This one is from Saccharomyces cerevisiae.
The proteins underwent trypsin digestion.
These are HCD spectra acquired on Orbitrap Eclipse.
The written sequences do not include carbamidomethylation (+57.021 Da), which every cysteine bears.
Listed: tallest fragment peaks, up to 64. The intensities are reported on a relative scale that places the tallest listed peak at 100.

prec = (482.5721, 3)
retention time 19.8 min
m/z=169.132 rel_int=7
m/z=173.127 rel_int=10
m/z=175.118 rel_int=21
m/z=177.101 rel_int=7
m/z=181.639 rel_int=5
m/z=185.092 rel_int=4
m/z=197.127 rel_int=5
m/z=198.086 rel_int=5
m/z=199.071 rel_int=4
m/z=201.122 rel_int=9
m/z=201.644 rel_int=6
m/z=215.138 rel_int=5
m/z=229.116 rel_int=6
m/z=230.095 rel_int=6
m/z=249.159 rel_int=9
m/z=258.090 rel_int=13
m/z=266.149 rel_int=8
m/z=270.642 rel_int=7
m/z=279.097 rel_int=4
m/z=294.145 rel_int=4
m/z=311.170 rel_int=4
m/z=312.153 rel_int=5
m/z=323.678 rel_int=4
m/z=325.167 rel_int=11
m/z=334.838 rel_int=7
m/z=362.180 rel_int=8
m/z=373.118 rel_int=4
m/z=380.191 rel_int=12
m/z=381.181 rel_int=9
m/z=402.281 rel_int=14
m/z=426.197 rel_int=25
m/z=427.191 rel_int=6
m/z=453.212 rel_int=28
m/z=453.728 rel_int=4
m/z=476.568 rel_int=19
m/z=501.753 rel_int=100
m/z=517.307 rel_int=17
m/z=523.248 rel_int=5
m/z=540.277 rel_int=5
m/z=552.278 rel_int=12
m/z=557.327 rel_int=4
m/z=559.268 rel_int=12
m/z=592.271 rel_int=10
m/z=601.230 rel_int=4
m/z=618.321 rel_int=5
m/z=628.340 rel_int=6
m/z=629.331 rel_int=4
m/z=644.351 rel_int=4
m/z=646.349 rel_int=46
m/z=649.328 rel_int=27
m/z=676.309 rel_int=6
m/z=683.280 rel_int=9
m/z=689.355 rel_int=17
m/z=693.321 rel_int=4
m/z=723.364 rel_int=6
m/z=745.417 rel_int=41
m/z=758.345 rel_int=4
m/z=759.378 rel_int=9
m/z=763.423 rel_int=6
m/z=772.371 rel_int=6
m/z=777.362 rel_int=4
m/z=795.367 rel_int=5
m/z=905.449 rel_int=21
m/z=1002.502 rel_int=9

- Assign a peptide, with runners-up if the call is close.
  QSLDPCVEDVKR
Posterior probability: 0.99

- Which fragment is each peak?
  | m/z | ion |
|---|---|
| 173.13 | int SL-CO |
| 175.12 | y1 |
| 198.09 | b2-H2O |
| 199.07 | b2-NH3 |
| 201.12 | int SL |
| 201.64 | y3^2+ |
| 229.12 | int LD |
| 230.10 | int PC-CO |
| 258.09 | int PC |
| 311.17 | b3-H2O |
| 312.15 | b3-NH3 |
| 323.68 | y5^2+ |
| 373.12 | int DPC |
| 402.28 | y3 |
| 426.20 | b4-H2O |
| 476.57 | precursor-H2O^3+ |
| 501.75 | y8^2+ |
| 517.31 | y4 |
| 523.25 | b5-H2O |
| 559.27 | y9^2+ |
| 601.23 | int PCVED |
| 628.34 | y5-H2O |
| 646.35 | y5 |
| 683.28 | b6-H2O |
| 745.42 | y6 |
| 905.45 | y7 |
| 1002.50 | y8 |